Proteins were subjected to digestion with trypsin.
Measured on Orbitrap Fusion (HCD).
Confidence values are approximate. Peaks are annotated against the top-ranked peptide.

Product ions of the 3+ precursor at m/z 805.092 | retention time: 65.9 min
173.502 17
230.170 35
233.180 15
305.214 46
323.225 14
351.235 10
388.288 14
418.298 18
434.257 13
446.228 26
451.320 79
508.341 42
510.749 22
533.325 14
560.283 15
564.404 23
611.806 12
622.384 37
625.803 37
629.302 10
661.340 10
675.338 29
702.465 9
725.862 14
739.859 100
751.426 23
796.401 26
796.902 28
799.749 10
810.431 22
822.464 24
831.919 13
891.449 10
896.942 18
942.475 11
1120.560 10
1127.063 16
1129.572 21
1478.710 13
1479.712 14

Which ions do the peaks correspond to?
305.214 (whole tag), 434.257 (b(1)), 446.228 (b(5)^2+), 451.320 (y(1)), 508.341 (y(2)), 510.749 (b(6)^2+), 560.283 (b(7)^2+), 622.384 (y(3)), 625.803 (b(8)^2+), 675.338 (b(9)^2+), 739.859 (b(10)^2+), 751.426 (y(4)), 796.401 (b(11)^2+), 796.902 (b(11)^2+ isotope), 822.464 (y(5)), 831.919 (b(12)^2+), 891.449 (b(5)), 1478.710 (b(10)), 1479.712 (b(10) isotope)

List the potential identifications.
[TMTpro]-EERGDEVMVELAENGK[TMTpro] [99%]

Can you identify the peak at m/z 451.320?
At m/z 451.320 the ion is y(1), which denotes the last residue (K), charge 1+.